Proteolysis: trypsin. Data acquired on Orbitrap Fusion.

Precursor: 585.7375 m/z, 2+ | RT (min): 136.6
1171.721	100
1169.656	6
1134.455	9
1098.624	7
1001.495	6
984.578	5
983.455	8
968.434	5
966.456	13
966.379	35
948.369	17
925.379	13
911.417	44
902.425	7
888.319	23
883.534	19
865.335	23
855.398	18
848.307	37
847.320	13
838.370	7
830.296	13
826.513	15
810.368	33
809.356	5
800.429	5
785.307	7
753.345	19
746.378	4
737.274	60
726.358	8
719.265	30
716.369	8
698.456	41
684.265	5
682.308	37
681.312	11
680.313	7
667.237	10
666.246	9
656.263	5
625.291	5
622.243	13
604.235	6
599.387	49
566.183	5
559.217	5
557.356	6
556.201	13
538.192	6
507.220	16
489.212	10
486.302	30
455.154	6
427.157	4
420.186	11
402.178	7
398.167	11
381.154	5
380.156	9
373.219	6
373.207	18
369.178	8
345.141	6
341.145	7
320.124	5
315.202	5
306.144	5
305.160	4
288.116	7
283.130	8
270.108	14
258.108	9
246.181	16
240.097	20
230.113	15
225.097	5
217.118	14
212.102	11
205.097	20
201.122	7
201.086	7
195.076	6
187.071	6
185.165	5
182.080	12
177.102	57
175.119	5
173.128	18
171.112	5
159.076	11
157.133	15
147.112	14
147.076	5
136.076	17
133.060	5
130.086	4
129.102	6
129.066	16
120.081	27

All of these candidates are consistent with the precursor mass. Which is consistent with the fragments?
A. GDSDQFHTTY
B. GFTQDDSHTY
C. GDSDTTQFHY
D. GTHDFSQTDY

B, that is, GFTQDDSHTY. Counting the matched b and y ions gives 2 for A, 10 for B, 1 for C and 2 for D.

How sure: 99%
Explained peaks: [(182.080, "y1"), (283.130, "y2"), (420.186, "y3"), (507.220, "y4"), (622.243, "y5"), (737.274, "y6"), (865.335, "y7"), (966.379, "y8"), (205.097, "b2"), (306.144, "b3"), (402.178, "y3-H2O"), (489.212, "y4-H2O"), (604.235, "y5-H2O"), (719.265, "y6-H2O"), (847.320, "y7-H2O"), (848.307, "y7-NH3"), (948.369, "y8-H2O"), (177.102, "a2"), (345.141, "int TQD"), (455.154, "int DDSH"), (120.081, "Imm-F"), (136.076, "Imm-Y")]